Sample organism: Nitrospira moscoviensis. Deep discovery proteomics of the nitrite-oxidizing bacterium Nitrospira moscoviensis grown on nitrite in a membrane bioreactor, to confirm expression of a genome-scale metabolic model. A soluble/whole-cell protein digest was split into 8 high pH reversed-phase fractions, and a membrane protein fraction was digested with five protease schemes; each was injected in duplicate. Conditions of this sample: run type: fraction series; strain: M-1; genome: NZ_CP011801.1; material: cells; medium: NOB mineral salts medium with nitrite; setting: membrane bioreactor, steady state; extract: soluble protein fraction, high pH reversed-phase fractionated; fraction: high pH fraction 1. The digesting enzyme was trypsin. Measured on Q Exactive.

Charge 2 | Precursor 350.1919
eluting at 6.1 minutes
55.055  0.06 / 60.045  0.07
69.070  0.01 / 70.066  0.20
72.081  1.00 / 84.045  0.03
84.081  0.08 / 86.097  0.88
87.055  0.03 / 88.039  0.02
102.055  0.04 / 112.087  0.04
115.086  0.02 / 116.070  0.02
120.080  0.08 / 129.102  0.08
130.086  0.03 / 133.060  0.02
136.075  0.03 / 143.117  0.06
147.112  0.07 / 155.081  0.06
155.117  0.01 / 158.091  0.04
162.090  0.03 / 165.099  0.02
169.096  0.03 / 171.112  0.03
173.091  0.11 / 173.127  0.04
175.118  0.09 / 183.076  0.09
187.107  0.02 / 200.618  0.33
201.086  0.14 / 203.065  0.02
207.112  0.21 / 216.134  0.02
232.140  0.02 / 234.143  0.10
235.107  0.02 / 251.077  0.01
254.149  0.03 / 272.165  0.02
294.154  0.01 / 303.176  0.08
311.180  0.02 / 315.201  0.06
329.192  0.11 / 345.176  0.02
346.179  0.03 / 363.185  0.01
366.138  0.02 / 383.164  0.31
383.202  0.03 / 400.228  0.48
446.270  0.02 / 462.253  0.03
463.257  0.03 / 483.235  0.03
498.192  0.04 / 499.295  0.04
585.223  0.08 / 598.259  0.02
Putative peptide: EAVPGRA, probability 80%
Peak identities:
- imm(P), 70.066
- imm(V), 72.081
- imm(E-H2O), 84.045
- a_1, 102.055
- imm(R-NH3), 112.087
- int. AV-CO, 143.117
- int. PG, 155.081
- int. AV, 171.112
- a_2, 173.091
- b_2-H2O, 183.076
- y_4 2+, 200.618
- b_2, 201.086
- int. VPG, 254.149
- y_3, 303.176
- int. PGR, 311.180
- y_4-NH3, 383.202
- y_4, 400.228
- y_5, 499.295